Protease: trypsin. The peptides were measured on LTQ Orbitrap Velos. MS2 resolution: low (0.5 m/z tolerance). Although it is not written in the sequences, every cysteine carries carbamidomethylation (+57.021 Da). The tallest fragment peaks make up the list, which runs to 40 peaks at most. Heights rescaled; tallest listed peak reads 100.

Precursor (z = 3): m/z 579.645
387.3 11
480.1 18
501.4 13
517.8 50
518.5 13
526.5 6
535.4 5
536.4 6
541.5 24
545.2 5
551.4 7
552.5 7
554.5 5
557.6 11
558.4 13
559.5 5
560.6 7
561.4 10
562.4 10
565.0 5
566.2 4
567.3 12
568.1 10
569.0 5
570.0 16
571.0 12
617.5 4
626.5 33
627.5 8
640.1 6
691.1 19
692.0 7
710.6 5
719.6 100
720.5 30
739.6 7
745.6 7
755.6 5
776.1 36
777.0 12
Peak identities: 518.5 is y4; 387.3 is y6^2 +RV; 501.4 is y8^2 +LD; 626.5 is y10^2 +HI; 691.1 is y11^2 +E; 719.6 is y12^2 +G; 480.1 is y12^3; 776.1 is y13^2 +L; 517.8 is y13^3; 541.5 is y14^3 +A
ID: DALGEHILDRVETIR
Estimated confidence: confident, 99%
Molecular formula: C74H125N23O25
Bonds covered: 8 of 14
Observed mass: 1735.913 Da
Stretches of unproven order: H6-I7, L8-D9, R10-V11, E12-R15